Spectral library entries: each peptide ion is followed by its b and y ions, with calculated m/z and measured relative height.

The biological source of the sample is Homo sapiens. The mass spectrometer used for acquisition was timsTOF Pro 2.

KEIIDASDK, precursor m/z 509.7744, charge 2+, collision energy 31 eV
258.145 <2258> b2; 535.236 <3225> y5; 599.340 <3708> b5
648.320 <4517> y6; 761.404 <7744> y7; 872.436 <10000> b8
890.447 <8228> y8

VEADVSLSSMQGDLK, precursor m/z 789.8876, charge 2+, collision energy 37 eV
260.197 <2549> y2; 375.224 <1177> y3; 415.182 <4509> b4
432.245 <3040> y4; 514.251 <4902> b5; 560.304 <3235> y5
691.344 <980> y6; 714.367 <980> b7; 778.376 <980> y7
865.408 <10000> y8; 978.492 <2549> y9; 1065.525 <3235> y10
1147.530 <6274> b11; 1164.593 <8037> y11; 1279.620 <4707> y12
1319.578 <7061> b13; 1350.657 <2451> y13

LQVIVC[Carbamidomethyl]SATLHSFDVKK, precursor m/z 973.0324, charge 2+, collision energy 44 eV
275.208 <7690> y2; 341.218 <6538> b3; 374.276 <9614> y3
454.302 <2115> b4; 489.303 <10000> y4; 553.371 <5771> b5
636.372 <3462> y5; 723.404 <5190> y6; 800.433 <5576> b7
860.462 <4807> y7; 973.547 <9038> y8; 1074.594 <1923> y9
1145.631 <2500> y10; 1232.663 <6729> y11; 1392.694 <9229> y12
1491.762 <2307> y13; 1604.846 <1923> y14